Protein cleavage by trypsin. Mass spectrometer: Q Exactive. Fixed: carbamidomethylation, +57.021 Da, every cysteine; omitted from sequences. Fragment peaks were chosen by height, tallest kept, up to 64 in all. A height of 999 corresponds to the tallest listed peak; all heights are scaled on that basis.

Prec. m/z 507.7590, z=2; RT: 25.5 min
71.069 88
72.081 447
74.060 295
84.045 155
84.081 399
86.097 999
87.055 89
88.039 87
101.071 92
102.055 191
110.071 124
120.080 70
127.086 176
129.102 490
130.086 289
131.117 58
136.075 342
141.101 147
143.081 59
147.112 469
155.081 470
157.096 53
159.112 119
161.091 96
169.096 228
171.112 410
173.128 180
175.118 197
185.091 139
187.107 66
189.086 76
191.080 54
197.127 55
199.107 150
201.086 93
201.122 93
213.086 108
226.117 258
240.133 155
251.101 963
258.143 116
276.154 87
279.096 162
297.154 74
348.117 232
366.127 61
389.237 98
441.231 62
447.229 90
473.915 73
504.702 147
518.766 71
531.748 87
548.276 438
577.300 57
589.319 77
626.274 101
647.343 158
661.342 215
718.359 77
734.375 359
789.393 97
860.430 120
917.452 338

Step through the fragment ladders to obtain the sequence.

Precursor m/z 507.7590 at 2+ works out to 1013.503 Da neutral mass.

y series, reading in from the C-terminus, initial value water plus a proton (19.018):
y1 147.112: +128.094 = K
y2 276.154: +129.042 = E
y3 389.237: +113.083 = L/I
y5 589.319: +200.082 = a gap, perhaps A + E
y6 718.359: +129.040 = E
y7 789.393: +71.034 = A
y8 860.430: +71.037 = A
y9 917.452: +57.022 = G
Going from the last y ion to the whole peptide (MH+): 97.06 = P

Reading the b ions from the N-terminus, with a proton (1.007) as the start:
b2 155.081: +154.074 = a gap, perhaps G + P
b3 226.117: +71.036 = A
b4 297.154: +71.037 = A
b? 626.274: +329.120 = residues left unassigned
Delta (MH+ - H2O - last b): 370.23 = residues left unassigned

Result: PGAAE(200.082 Da)LEK, incomplete where a mass is shown. I and L are not distinguished.

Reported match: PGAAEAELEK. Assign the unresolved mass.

Gap 200.082 -> AE (200.080)
Total: 1013.503 Da calculated, 1013.503 Da from the precursor.

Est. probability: 99%
Labelled peaks: 84.045 is immonium E-H2O, 84.081 is immonium K-NH3, 86.097 is immonium L/I, 102.055 is immonium E, 127.086 is a2, 129.102 is y1-H2O, 130.086 is y1-NH3, 147.112 is y1, 155.081 is b2, 226.117 is b3, 258.143 is y2-H2O, 276.154 is y2, 297.154 is b4, 389.237 is y3, 589.319 is y5, 626.274 is b7, 718.359 is y6, 789.393 is y7, 860.430 is y8, 917.452 is y9